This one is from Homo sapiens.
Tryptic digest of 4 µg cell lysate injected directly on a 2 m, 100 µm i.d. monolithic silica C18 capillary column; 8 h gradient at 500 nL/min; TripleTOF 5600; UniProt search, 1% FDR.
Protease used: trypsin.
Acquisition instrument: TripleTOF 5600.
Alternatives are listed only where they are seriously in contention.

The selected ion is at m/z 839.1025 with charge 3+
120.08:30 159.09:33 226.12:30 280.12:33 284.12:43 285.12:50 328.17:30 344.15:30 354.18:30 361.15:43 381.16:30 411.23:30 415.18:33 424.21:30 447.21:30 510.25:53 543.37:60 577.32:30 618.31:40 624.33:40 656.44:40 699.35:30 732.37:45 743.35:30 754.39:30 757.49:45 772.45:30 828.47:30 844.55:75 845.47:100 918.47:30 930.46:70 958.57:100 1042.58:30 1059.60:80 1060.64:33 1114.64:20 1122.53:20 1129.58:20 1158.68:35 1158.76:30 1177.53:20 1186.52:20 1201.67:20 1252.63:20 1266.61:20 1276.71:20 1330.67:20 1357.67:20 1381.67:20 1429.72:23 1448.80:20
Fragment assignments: 543.37 y5 | 656.44 y6 | 757.49 y7 | 958.57 y9 | 1042.58 y10-NH3 | 1059.60 y10 | 1158.68 y11 | 1429.72 y13-H2O
Proposed sequence: GALPEGITSELEC[+57.0215]VTNSTLAAIIR (0.90)
Mods: carbamidomethylation on C13
Molecular formula: C107H183N29O38S
Error: -5.7 ppm
Matched intensity: 22%
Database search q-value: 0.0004